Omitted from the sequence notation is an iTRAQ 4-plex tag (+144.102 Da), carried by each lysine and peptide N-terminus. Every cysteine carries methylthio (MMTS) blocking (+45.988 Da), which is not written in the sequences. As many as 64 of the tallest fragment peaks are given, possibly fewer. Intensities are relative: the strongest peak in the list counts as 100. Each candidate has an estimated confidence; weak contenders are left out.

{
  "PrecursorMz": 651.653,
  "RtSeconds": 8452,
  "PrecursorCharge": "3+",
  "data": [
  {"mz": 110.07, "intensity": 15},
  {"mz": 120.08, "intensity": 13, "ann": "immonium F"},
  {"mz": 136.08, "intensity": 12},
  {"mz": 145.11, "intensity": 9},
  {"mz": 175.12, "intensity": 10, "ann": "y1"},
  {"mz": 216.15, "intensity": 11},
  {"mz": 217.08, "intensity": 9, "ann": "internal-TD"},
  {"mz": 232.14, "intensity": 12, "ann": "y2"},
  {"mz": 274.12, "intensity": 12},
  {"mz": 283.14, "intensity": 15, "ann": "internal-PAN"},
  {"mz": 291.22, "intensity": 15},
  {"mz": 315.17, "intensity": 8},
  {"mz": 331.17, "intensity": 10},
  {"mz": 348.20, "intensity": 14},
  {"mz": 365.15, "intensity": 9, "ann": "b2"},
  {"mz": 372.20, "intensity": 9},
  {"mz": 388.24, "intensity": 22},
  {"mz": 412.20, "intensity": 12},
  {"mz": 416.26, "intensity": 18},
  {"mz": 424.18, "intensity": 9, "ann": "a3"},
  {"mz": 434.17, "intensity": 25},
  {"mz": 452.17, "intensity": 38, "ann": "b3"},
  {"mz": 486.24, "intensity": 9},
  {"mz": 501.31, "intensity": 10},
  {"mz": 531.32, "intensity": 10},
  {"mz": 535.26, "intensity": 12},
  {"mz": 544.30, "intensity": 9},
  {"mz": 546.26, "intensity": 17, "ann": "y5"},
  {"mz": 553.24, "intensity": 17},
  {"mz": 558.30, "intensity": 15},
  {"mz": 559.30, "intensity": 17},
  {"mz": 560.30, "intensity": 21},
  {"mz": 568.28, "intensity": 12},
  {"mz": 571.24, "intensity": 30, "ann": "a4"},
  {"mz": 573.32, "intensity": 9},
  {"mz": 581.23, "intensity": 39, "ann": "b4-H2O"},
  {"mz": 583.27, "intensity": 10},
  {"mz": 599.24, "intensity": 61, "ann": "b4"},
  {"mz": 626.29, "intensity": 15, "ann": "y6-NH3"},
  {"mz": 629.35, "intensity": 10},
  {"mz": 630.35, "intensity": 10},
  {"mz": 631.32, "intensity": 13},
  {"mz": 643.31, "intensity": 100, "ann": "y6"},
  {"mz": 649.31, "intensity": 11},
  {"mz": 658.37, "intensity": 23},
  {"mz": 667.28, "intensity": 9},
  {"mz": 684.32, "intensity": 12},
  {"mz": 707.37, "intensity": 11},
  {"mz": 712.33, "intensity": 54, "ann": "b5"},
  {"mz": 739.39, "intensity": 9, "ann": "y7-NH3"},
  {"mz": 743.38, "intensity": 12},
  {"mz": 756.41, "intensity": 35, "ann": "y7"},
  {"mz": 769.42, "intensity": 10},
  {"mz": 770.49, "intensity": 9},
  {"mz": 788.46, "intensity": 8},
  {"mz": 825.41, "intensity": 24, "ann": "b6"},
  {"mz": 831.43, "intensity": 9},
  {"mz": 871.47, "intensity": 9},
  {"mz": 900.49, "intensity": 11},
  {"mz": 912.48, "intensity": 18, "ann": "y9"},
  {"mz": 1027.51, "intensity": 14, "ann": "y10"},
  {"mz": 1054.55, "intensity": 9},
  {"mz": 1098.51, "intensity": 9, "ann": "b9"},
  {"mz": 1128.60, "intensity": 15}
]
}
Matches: {"ACSFLITDGVLPANEGR": 0.99}
Modifications: only the fixed ones
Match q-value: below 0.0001

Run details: Source organism: Acidithiobacillus ferrooxidans ATCC 53993. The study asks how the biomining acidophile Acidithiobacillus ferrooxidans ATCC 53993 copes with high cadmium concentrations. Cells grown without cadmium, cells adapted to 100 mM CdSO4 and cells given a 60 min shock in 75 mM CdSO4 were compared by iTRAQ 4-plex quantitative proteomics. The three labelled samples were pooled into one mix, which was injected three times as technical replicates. Sample details: strain: ATCC 53993; material: cells; itraq mix: control (114), adapted to 100 mM CdSO4 (115), 60 min shock in 75 mM CdSO4 (116). The proteins underwent trypsin digestion. The experiment used TripleTOF 5600 as its mass spectrometer.